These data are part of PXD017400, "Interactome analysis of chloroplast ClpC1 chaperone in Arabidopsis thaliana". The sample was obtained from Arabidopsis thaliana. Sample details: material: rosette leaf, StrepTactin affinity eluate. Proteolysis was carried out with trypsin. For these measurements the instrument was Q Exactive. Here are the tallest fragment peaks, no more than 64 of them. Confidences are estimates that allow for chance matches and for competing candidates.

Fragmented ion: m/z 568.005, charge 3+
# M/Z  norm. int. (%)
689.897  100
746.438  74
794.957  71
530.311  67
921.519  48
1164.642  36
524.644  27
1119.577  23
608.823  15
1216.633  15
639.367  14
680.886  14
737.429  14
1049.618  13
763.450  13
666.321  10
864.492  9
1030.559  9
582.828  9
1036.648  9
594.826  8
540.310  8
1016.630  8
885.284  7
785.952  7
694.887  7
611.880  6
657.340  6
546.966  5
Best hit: IPLTLDKGTGFWILK
Assignment confidence: secure, 99%
Other possibilities: none found
Elemental formula: C83H132N18O20; Calculated mass: 1700.9865 Da; Backbone bonds with an ion: 9 of 14
Ions assigned: 530.311 y14+++, 582.828 y10++, 639.367 y11++, 680.886 y12-H2O++, 689.897 y12++, 737.429 y13-H2O++, 746.438 y13++, 763.450 y6, 785.952 y14-H2O++, 794.957 y14++, 864.492 y7, 921.519 y8, 1049.618 y9, 1164.642 y10